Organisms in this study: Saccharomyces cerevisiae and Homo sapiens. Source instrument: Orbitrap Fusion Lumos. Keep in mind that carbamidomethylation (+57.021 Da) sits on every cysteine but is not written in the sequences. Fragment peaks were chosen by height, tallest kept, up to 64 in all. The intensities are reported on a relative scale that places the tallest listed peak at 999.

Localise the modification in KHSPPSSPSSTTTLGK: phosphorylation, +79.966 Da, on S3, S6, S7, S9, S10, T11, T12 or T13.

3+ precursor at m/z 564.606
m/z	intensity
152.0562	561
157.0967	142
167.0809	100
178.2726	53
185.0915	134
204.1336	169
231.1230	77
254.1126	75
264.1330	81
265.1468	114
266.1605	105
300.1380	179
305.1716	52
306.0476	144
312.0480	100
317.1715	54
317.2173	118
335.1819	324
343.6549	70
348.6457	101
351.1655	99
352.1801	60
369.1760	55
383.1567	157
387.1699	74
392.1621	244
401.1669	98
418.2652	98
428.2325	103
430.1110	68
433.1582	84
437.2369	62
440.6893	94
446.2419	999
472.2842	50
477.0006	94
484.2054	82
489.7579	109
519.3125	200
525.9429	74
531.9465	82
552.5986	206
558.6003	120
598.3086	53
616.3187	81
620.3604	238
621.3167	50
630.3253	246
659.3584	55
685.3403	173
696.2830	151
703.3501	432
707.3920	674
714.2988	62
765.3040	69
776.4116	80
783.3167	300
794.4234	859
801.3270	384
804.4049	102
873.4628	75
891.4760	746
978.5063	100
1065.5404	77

It sits on S3: KHS[+79.9663]PPSSPSSTTTLGK. The fragment evidence, b3 at 433.1582, y13^2+ at 630.3253 and y11 at 1065.5404, agrees with S3 but not with S6. Judged by y10^2+ at 489.7579, y13^2+ at 630.3253 and y10 at 978.5063, the fit is to S3 and not to S7. Compatible with y9^2+ at 446.2419, y8 at 794.4234 and y9 at 891.4760: S3. Not compatible: S9.

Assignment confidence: 99%
Annotated peaks:
- y9^2+, 446.2419
- y8, 794.4234
- y9, 891.4760
- y7, 707.3920
- b7-H3PO4, 703.3501
- b7, 801.3270
- b3-H3PO4, 335.1819
- b7-H2O, 783.3167
- y13^2+, 630.3253
- b7-H2O^2+, 392.1621
- y6, 620.3604
- y5, 519.3125
- y2, 204.1336
- b6-H2O, 696.2830
- internal PS-CO, 157.0967
- internal PS, 185.0915
- prec-H2O^3+, 558.6003
- y3, 317.2173
- b5-H3PO4^2+, 265.1468
- y10^2+, 489.7579
- b2, 266.1605
- b6-H2O^2+, 348.6457
- y10, 978.5063
- internal PS-H2O, 167.0809
- b7^2+, 401.1669
- y4, 418.2652
- b8-H2O^2+, 440.6893
- b3, 433.1582
- b9-H2O^2+, 484.2054
- prec-H3PO4^3+, 531.9465
- b6-H3PO4, 616.3187
- y8-H2O, 776.4116
- y11, 1065.5404
- y9-H2O, 873.4628
- b6, 714.2988
- y9-H2O^2+, 437.2369
- b7-H3PO4^2+, 352.1801
- internal PPSS, 369.1760
- y13-H2O^2+, 621.3167